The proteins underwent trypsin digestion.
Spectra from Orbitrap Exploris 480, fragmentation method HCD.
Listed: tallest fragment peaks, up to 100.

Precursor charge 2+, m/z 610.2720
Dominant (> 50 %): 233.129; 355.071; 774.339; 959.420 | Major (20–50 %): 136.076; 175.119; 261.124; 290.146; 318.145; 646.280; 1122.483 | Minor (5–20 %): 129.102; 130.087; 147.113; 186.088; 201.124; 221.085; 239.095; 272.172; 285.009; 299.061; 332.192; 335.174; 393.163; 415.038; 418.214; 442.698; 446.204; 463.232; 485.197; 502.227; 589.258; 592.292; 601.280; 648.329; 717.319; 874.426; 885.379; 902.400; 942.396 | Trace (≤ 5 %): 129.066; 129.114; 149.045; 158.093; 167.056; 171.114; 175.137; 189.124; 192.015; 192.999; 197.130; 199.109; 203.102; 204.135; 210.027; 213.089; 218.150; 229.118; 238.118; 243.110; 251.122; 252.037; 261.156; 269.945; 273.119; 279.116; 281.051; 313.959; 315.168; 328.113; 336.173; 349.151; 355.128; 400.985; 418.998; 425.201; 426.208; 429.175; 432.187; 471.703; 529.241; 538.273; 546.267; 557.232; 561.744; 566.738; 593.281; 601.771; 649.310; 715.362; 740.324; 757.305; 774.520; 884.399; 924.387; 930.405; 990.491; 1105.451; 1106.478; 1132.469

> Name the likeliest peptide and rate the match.
PYGQGAGSPDDR
ID confidence: almost certain, 99%

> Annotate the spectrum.
y1+ = 175.119, y2+ = 290.146, y4+ = 502.227, y5+ = 589.258, y6+ = 646.280, y7+ = 717.319, y8+ = 774.339, y9+ = 902.400, y10+ = 959.420, y11+ = 1122.483, y11++ = 561.744, b2+ = 261.124, b3+ = 318.145, b4+ = 446.204, b10+ = 930.405, y1-NH3+ = 158.093, y2-NH3+ = 273.119, y4-NH3+ = 485.197, y9-NH3+ = 885.379, y9-H2O++ = 442.698, y10-NH3+ = 942.396, y10-NH3++ = 471.703, y11-NH3+ = 1105.451, b2-H2O+ = 243.110, b4-NH3+ = 429.175, b6-NH3+ = 557.232, a2+ = 233.129, internal GA = 129.066, internal GQ = 186.088, internal PD = 213.089, internal PDD = 328.113, internal YGQ = 349.151, imm. R = 129.114, imm. Y = 136.076

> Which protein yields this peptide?
Hemolin (A0A8R2R804), residues 844 to 855; the same sequence is also encoded elsewhere (other genes: 9).

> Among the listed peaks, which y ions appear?
y1, y2, y4, y5, y6, y7, y8, y9, y10 and y11.

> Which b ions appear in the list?
b2, b3, b4 and b10.